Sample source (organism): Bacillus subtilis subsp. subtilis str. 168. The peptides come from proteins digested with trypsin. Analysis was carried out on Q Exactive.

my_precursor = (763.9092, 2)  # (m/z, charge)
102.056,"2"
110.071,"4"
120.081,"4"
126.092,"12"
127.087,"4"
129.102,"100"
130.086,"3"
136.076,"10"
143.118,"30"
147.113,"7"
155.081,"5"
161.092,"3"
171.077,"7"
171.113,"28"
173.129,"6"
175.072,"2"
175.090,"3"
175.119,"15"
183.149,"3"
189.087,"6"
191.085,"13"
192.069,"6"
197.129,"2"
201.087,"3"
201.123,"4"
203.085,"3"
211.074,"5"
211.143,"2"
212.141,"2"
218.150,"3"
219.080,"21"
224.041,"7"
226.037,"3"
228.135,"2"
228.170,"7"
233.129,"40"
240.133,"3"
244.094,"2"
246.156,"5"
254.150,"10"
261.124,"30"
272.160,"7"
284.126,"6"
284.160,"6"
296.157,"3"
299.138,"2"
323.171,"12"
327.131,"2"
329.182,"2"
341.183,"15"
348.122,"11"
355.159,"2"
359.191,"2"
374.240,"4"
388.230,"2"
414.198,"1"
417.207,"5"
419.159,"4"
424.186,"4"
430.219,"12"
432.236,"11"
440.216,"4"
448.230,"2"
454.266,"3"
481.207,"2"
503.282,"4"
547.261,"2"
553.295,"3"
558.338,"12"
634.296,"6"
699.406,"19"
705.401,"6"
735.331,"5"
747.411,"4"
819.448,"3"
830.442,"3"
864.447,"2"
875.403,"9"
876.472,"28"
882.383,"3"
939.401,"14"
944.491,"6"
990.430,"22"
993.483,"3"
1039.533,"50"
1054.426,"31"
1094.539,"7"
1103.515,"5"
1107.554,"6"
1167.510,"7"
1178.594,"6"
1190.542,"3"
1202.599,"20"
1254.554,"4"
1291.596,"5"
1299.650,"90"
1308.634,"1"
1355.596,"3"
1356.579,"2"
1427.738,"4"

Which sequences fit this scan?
{"VKPYYGNFGINVR": 0.99}

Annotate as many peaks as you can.
120.081 imm F, 136.076 imm Y, 175.119 y1, 211.143 b2-NH3, 228.170 b2, 388.230 y3, 424.186 int. PYY, 430.219 y8-NH3²⁺, 481.207 int. PYYG, 558.338 y5, 705.401 y6, 819.448 y7, 876.472 y8, 1039.533 y9, 1202.599 y10, 1299.650 y11, 1427.738 y12

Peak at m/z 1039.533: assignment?
m/z 1039.533 corresponds to y9, i.e. the last 9 residues (YGNFGINVR), charge 1+.

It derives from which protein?
Probable glycine dehydrogenase (decarboxylating) subunit 2 (gcvPB, P54377), residues 324 to 336.